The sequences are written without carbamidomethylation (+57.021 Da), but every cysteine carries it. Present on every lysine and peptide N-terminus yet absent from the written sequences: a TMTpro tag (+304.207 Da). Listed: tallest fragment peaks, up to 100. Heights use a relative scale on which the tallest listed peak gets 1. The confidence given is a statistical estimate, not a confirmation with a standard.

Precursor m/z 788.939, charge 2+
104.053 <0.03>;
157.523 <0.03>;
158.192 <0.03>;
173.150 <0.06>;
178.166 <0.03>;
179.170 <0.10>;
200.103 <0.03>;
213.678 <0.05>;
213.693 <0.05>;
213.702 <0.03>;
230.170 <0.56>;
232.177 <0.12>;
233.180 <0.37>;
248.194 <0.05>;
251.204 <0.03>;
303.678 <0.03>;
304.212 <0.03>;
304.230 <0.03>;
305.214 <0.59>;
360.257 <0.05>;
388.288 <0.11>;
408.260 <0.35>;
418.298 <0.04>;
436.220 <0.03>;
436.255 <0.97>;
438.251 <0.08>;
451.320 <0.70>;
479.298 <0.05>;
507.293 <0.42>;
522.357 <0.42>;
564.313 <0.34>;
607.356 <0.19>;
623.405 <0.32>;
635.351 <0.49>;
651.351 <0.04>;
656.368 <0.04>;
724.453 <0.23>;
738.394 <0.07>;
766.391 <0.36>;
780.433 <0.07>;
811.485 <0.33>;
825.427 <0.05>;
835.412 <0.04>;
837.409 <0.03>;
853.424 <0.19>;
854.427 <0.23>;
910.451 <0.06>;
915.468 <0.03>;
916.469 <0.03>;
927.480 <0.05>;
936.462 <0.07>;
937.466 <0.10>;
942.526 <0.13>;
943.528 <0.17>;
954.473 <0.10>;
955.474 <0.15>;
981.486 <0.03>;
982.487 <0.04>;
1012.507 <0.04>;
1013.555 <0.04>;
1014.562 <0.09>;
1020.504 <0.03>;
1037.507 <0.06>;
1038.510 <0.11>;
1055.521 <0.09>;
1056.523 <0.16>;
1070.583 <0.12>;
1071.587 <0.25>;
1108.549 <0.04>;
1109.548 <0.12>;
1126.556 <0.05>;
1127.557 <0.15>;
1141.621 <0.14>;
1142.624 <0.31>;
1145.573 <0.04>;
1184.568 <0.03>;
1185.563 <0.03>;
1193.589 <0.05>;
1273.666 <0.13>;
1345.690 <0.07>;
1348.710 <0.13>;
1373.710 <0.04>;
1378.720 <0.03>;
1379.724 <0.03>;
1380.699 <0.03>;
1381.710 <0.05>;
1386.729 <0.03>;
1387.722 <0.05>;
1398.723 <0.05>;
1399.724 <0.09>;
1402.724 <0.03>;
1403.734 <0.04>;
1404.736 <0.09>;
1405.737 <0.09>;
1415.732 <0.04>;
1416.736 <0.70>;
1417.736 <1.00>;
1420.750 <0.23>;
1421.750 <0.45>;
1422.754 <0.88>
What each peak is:
451.320,y1 +K
522.357,y2 +A
623.405,y3 +T
724.453,y4 +T
811.485,y5 +S
942.526,y6 +M
1013.555,y7 +A
1070.583,y8 +G
1141.621,y9 +A
436.255,b1 +M
507.293,b2 +A
564.313,b3 +G
635.351,b4 +A
766.391,b5 +M
853.424,b6 +S
954.473,b7 +T
1055.521,b8 +T
1126.556,b9 +A
835.412,b6-H2O
936.462,b7-H2O
1037.507,b8-H2O
1108.549,b9-H2O
408.260,a1
479.298,a2
607.356,a4
738.394,a5
825.427,a6
200.103,AGA internal
104.053,immonium M
305.214,intact tag
Candidates: {"MAGAMSTTAK": 0.99}
Modifications: only the fixed ones | Explained intensity: 45% | Bond coverage: 9 of 9 | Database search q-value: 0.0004 | Taxon: Homo sapiens

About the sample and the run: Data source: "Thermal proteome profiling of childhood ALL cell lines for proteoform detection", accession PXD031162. Sample organism: Homo sapiens. Sample conditions: material: cells; health: childhood B cell precursor acute lymphoblastic leukemia; extract: soluble protein after heat treatment; fraction: 56. Digestion was done with trypsin. Run on Q Exactive HF, fragmented with HCD.